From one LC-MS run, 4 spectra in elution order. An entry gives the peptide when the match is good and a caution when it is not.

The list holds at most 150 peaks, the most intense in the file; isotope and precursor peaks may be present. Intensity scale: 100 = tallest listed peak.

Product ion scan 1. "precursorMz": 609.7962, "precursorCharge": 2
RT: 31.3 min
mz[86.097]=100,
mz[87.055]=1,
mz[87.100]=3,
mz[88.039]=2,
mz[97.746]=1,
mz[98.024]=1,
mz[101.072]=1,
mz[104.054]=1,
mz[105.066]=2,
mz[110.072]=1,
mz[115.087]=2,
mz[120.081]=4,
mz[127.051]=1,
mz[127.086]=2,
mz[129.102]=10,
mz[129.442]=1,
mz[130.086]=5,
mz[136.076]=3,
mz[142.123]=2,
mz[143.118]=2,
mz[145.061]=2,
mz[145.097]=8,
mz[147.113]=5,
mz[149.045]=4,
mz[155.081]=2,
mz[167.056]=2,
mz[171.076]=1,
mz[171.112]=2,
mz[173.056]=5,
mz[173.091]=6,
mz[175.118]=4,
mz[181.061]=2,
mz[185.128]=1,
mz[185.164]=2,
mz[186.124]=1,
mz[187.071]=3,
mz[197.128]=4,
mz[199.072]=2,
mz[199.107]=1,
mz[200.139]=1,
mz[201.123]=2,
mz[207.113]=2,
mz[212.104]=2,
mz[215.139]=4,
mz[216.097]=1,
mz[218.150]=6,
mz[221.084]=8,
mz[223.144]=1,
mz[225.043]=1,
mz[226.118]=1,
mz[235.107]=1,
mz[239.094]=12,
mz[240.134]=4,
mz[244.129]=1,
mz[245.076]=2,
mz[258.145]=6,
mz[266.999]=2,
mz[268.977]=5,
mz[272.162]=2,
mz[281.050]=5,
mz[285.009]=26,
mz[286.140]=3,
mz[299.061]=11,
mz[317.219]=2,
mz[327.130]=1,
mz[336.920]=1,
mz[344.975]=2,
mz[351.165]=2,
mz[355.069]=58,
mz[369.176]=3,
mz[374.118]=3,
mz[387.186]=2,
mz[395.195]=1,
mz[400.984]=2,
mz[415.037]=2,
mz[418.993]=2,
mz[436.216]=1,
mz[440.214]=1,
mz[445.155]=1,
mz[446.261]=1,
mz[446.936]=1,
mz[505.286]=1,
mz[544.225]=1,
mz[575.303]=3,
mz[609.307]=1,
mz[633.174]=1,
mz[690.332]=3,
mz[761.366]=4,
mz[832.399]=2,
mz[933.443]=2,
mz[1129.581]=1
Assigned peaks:
  147.11 y1
  218.15 y2
  317.22 y3
  446.26 y4
  575.30 y5
  690.33 y6
  761.37 y7
  832.40 y8
  933.44 y9
  173.06 b2
  286.14 b3
  387.19 b4
  129.10 y1-H2O
  130.09 y1-NH3
  200.14 y2-H2O
  201.12 y2-NH3
  369.18 b4-H2O
  440.21 b5-H2O
  88.04 a1
  145.06 a2
  258.15 a3
  143.12 int. GI-CO
  145.10 int. TA-CO
  155.08 int. TA-H2O
  171.11 int. GI
  173.09 int. TA
  187.07 int. AD
  197.13 int. IT-H2O
  215.14 int. IT
  226.12 int. TAA-H2O
  244.13 int. TAA
  245.08 int. DE
  272.16 int. GIT
  374.12 int. DEE
  445.16 int. ADEE
  86.10 imm L/I
  87.10 imm L/I isotope
Likeliest peptide: DGITAADEEVAK, fairly confident; else EGVTAADEEVAK, doubtful
Elemental formula: C50H83N13O22
Calculated monoisotopic mass: 1217.5776 Da
Intensity explained: 51%
Species: Priestia megaterium
Order not fixed by the main ion series: D1-G2

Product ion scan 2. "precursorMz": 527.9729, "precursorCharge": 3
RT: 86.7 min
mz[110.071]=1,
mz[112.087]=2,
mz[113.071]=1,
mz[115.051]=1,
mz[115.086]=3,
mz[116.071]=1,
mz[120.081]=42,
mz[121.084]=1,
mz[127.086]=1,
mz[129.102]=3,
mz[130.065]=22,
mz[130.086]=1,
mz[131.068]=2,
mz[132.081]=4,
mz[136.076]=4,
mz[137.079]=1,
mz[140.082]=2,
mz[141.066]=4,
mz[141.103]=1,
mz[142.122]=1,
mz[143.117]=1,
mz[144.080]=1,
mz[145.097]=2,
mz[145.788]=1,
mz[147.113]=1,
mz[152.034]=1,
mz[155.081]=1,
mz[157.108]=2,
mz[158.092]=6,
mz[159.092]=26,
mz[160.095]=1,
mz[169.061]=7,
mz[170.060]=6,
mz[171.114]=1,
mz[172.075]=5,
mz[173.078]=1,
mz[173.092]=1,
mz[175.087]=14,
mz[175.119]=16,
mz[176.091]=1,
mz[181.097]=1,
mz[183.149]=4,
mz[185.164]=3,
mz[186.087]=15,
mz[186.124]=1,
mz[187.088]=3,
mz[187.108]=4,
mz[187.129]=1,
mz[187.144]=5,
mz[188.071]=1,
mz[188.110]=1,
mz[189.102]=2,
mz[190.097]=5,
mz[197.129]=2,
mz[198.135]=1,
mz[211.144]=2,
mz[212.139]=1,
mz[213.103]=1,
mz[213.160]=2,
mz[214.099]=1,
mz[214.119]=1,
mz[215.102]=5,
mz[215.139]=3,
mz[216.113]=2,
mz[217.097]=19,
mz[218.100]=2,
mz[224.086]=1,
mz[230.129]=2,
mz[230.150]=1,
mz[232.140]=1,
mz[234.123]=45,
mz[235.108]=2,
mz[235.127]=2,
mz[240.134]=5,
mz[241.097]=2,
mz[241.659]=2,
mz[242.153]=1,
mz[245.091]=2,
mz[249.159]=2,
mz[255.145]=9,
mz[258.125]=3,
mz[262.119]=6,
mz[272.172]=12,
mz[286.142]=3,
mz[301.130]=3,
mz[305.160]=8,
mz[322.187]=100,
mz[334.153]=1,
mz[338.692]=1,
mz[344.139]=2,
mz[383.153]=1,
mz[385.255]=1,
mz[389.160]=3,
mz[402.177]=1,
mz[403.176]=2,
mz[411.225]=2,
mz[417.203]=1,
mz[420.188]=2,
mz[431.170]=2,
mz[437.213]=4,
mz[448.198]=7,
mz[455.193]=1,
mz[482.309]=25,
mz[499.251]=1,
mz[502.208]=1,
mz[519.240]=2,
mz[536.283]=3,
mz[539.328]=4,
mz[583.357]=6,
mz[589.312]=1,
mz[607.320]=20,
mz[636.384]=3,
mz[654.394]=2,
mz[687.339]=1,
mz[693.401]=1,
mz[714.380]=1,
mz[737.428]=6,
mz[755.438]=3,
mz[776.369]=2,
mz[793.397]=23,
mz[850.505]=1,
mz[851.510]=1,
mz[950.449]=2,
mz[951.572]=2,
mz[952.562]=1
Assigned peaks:
  175.12 y1
  272.17 y2
  385.26 y3
  482.31 y4
  241.66 y4^2+
  583.36 y5
  654.39 y6
  755.44 y7
  186.09 b2
  499.25 b5
  157.11 y1-H2O
  255.15 y2-NH3
  636.38 y6-H2O
  737.43 y7-H2O
  169.06 b2-NH3
  383.15 b4-NH3
  158.09 a2
  112.09 imm R-NH3
  187.09 b2 isotope
Likeliest peptide: ANVDVLTLTATPIPR as its M+1 isotope, fairly confident
Elemental formula: C70H121N19O22
Calculated monoisotopic mass: 1579.8934 Da
Intensity explained: 20%
Order not fixed by the main ion series: A1-N2, V3-V5, L6-L8
Likely also present: NFWAVDFR (2+), giving b2 262.12, y2 322.19, y3 437.21, b3 448.20, y4 536.28, y5 607.32, y6 793.40

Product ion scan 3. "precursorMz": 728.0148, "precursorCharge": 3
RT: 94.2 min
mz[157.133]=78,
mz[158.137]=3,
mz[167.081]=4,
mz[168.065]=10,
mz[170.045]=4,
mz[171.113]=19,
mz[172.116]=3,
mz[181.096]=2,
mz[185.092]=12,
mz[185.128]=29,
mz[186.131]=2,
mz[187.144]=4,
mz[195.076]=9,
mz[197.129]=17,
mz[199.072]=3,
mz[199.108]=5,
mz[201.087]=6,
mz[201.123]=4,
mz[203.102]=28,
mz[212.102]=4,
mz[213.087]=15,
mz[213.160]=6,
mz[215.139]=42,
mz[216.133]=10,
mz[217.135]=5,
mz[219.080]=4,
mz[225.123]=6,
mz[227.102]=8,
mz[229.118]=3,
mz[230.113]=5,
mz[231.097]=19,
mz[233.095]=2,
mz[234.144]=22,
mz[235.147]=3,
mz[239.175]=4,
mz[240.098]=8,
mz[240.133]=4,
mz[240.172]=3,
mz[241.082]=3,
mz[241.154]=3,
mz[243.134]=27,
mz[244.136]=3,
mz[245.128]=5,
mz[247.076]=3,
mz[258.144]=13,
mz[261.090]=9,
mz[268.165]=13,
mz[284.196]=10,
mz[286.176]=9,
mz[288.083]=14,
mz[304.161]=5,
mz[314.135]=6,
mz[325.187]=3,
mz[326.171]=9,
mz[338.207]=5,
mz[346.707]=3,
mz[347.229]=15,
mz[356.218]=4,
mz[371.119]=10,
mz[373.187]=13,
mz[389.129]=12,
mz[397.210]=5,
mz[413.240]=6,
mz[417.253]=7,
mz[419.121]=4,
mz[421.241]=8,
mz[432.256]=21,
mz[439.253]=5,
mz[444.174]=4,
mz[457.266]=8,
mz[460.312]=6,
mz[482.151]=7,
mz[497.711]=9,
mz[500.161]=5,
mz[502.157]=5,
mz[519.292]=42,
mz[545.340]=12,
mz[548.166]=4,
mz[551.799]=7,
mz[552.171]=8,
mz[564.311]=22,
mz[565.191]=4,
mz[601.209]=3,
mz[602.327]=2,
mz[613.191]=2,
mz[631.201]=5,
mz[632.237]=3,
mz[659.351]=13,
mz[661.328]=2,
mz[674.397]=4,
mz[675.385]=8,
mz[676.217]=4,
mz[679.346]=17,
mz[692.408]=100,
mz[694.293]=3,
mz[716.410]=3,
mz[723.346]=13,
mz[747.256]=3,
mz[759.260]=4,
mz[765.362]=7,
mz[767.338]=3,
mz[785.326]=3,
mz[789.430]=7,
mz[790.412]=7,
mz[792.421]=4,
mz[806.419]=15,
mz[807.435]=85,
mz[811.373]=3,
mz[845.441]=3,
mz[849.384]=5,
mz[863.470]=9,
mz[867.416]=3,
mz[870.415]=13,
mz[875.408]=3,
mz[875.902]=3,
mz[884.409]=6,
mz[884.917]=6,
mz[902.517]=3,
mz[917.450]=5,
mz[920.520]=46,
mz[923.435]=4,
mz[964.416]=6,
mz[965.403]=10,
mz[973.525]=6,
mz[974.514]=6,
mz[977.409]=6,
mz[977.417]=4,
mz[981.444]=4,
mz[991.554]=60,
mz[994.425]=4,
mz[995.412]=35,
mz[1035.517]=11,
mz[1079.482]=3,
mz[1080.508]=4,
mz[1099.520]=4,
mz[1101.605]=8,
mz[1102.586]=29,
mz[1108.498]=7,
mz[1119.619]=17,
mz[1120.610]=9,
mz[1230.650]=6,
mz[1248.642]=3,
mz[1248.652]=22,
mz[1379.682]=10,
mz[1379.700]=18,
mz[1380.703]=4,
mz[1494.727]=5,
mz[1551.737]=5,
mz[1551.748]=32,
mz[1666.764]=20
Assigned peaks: none made
Likeliest peptide: no confident match

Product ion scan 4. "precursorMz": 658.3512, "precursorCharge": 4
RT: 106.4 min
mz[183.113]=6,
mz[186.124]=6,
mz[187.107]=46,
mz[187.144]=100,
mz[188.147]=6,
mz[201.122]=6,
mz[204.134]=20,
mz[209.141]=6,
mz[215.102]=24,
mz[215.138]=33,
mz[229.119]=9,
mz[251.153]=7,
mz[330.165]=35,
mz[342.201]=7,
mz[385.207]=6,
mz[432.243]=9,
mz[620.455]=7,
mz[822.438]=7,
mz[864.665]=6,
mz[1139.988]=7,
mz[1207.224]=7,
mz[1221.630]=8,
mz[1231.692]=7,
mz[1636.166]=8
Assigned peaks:
  204.13 y2
  432.24 y4
  822.44 y7
  215.14 b2
  330.17 b3
  186.12 y2-H2O
  187.11 y2-NH3
  187.14 a2
  201.12 int. LD-CO
  215.10 int. DV
  229.12 int. LD
  385.21 int. VGLD
  188.15 a2 isotope
Likeliest peptide: TLDVVGLDTFIHVANNVFDKVEGK, tentative

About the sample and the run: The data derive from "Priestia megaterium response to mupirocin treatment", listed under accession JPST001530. Derived from Priestia megaterium NBRC 15308 = ATCC 14581. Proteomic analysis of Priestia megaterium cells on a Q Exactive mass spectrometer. Experimental condition: strain: NBRC 15308 (ATCC 14581). The digestion used trypsin. Data were collected on Q Exactive.